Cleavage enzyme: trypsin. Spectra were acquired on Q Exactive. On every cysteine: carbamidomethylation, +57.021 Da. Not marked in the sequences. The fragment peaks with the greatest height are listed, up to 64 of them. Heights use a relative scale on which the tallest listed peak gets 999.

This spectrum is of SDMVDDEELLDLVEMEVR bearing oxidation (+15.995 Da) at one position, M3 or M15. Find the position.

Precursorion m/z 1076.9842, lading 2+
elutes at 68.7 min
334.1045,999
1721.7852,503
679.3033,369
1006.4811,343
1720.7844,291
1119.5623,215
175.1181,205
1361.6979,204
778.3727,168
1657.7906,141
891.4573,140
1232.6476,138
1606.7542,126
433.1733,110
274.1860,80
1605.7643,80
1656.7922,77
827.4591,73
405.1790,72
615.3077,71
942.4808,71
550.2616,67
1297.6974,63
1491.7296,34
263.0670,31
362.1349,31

There is a fit between b3 at 334.1045, y5 at 679.3033 and y8 at 1006.4811 and M15, and none between b3 at 334.1045, y5 at 679.3033 and y8 at 1006.4811 and M3. Position of the modification: M15. Written out: SDMVDDEELLDLVEM[+15.9949]EVR.

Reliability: very strong
Annotated peaks: y1 at 175.1181, y2 at 274.1860, b3 at 334.1045, a4 at 405.1790, b4 at 433.1733, y4 at 550.2616, y5-64 at 615.3077, y5 at 679.3033, y6 at 778.3727, y7-64 at 827.4591, y7 at 891.4573, y8-64 at 942.4808, y8 at 1006.4811, y9 at 1119.5623, y10 at 1232.6476, y11-64 at 1297.6974, y11 at 1361.6979, y13 at 1605.7643, y13 isotope at 1606.7542, y14-64 at 1656.7922, y14-64 isotope at 1657.7906, y14 at 1720.7844, y14 isotope at 1721.7852